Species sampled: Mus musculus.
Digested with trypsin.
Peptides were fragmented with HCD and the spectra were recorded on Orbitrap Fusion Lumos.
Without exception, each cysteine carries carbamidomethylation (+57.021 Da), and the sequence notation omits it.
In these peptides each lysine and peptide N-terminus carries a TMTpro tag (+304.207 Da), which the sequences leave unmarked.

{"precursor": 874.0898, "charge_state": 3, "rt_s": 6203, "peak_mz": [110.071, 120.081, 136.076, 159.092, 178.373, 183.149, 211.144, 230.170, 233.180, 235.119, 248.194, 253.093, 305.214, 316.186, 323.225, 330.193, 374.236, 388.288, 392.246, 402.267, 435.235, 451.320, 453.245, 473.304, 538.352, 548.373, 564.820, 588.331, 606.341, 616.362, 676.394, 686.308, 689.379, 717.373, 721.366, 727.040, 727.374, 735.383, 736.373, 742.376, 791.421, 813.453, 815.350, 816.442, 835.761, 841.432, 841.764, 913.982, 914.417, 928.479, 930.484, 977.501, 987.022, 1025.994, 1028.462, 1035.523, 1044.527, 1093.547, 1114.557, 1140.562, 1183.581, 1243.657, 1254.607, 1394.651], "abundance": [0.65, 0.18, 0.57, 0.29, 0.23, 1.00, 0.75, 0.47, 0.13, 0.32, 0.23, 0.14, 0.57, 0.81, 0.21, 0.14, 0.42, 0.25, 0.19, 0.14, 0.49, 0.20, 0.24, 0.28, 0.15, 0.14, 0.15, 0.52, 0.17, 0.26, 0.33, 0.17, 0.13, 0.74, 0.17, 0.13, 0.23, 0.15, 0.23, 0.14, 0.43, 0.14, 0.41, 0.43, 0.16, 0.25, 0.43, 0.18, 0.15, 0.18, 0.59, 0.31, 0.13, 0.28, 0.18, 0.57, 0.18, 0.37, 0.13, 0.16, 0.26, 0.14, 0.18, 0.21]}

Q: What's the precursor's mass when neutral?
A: 2619.248 Da, where the mass equals 3 times (m/z − 1.00728).

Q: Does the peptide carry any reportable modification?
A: Yes, the peptide carries phosphorylation on S1.

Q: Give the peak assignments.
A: 316.186 [y3 +PIS] | 453.245 [y4 +H] | 564.820 [y7^2 +KQD] | 1243.657 [y8 +D] | 686.308 [b3 +S[+79.9663]VD] | 815.350 [b4 +E] | 914.417 [b5 +V] | 1028.462 [b6 +N] | 435.235 [y4-18] | 473.304 [b2-98] | 588.331 [b3-98] | 717.373 [b4-98] | 816.442 [b5-98] | 930.484 [b6-98] | 1093.547 [b7-98] | 1394.651 [b9-98] | 913.982 [b10-98^2] | 1035.523 [b12-98^2] | 841.432 [precursor-98^3] | 183.149 [int(PI-28)] | 211.144 [int(PI)] | 235.119 [int(HP)] | 253.093 [int(DH)] | 676.394 [int(DKQ)] | 791.421 [int(DKQD)] | 813.453 [int(KQDH)] | 110.071 [imm(H)] | 136.076 [imm(Y)] | 159.092 [imm(W)] | 305.214 [intact tag] | 841.764 [precursor-98^3 isotope]

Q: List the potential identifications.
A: S[+79.9663]VDEVNYWDKQDHPIS
Assignment confidence: almost certain, 99%

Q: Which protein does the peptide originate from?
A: 2-oxoisovalerate dehydrogenase subunit alpha, mitochondrial (Bckdha, P50136), residues 344 to 359.

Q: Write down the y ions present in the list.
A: y3, y4, y7 and y8.